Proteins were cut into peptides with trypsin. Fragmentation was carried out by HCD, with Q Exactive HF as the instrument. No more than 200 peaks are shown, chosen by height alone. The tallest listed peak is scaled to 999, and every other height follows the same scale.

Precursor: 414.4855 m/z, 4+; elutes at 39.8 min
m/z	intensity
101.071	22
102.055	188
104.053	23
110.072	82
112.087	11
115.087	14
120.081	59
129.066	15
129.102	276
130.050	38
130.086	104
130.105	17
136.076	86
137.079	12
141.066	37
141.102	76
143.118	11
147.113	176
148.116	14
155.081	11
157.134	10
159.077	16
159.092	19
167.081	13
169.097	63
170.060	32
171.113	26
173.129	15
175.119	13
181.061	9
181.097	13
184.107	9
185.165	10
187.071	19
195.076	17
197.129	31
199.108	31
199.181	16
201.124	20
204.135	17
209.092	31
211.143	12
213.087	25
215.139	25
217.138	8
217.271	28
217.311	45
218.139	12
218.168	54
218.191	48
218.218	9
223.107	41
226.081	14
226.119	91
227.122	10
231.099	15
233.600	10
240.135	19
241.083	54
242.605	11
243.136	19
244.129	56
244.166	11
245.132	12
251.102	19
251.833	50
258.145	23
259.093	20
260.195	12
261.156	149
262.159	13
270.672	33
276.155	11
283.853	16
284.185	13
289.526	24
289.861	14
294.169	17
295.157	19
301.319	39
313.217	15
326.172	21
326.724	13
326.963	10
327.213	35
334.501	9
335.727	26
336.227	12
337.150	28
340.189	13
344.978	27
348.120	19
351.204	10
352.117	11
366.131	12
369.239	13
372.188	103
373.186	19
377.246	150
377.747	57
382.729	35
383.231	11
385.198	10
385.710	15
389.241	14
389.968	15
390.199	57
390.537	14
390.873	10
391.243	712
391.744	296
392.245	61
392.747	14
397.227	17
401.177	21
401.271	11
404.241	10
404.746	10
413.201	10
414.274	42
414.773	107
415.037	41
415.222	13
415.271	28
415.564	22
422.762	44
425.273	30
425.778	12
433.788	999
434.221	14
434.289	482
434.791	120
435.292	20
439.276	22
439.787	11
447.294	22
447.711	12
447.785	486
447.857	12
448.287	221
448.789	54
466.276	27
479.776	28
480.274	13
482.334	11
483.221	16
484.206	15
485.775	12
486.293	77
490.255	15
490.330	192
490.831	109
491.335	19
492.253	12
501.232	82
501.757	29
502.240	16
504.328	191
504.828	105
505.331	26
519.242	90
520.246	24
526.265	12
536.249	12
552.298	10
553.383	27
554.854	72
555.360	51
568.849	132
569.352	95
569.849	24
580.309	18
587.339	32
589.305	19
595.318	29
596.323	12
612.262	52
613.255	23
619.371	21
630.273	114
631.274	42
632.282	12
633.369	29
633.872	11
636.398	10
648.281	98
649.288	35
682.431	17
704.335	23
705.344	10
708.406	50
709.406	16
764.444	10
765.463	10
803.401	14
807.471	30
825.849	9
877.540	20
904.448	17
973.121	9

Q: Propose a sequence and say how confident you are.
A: LNRRLQLLEEENK - 99%

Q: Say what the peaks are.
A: 391.243 -> b6^2 | 447.785 -> b7^2 | 391.744 -> b6^2+i | 129.102 -> y1-H2O | 448.287 -> b7^2+i | 504.328 -> b8^2 | 102.055 -> immonium E | 147.113 -> y1 | 261.156 -> y2 | 568.849 -> b9^2 | 630.273 -> y5-H2O | 504.828 -> b8^2+i | 130.086 -> y1-NH3 | 372.188 -> y3-H2O | 648.281 -> y5 | 569.352 -> b9^2+i | 519.242 -> y4 | 501.232 -> y4-H2O | 392.245 -> b6^2+2i | 390.199 -> y3 | 244.129 -> y2-NH3 | 448.789 -> b7^2+2i | 631.274 -> y5-H2O+i | 327.213 -> b5^2 | 649.288 -> y5+i | 382.729 -> b6-NH3^2 | 270.672 -> b4^2 | 501.757 -> y8^2 | 633.369 -> b10^2 | 505.331 -> b8^2+2i | 569.849 -> b9^2+2i | 520.246 -> y4+i | 439.276 -> b7-NH3^2 | 101.071 -> immonium Q | 877.540 -> b7-NH3 | 130.105 -> y1-H2O+i | 392.747 -> b6^2+3i | 148.116 -> y1+i | 262.159 -> y2+i | 632.282 -> y5-H2O+2i | 245.132 -> y2-NH3+i | 112.087 -> immonium R-NH3 | 383.231 -> b6-NH3^2+i | 633.872 -> b10^2+i | 636.398 -> b5-NH3 | 184.107 -> b3-NH3^2